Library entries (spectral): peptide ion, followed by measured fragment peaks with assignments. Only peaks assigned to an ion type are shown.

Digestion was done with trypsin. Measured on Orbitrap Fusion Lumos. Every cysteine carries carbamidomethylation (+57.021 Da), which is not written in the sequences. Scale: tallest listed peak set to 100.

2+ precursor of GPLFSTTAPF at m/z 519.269
m/z:775.395; h:1; label:b8
m/z:757.384; h:4; label:b8-H2O
m/z:747.398; h:1; label:a8
m/z:686.348; h:3; label:b7-H2O
m/z:585.302; h:2; label:b6-H2O
m/z:510.269; h:2; label:prec-H2O²⁺
m/z:502.262; h:2; label:b5
m/z:415.233; h:3; label:b4
m/z:387.239; h:5; label:a4
m/z:358.212; h:3; label:int PLF
m/z:268.166; h:7; label:b3
m/z:263.139; h:100; label:y2
m/z:240.171; h:3; label:a3
m/z:235.107; h:1; label:int FS
m/z:211.144; h:4; label:int PL
m/z:183.149; h:4; label:int PL-CO
m/z:169.097; h:2; label:int AP
m/z:166.086; h:2; label:y1
m/z:155.081; h:8; label:b2
m/z:127.087; h:3; label:a2
m/z:120.081; h:3; label:imm. F
Certainty: 99%

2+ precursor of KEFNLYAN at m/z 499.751
m/z:795.404; h:24; label:b6
m/z:778.380; h:10; label:b6-NH3
m/z:767.407; h:9; label:a6
m/z:632.338; h:56; label:b5
m/z:615.314; h:30; label:b5-NH3
m/z:519.257; h:18; label:b4
m/z:502.226; h:12; label:b4-NH3
m/z:405.211; h:9; label:b3
m/z:375.202; h:9; label:int FNL
m/z:240.133; h:7; label:b2-H2O
m/z:204.097; h:33; label:y2
m/z:187.071; h:26; label:y2-NH3
m/z:136.076; h:97; label:imm. Y
m/z:133.061; h:100; label:y1
m/z:120.080; h:23; label:imm. F
Certainty: 99%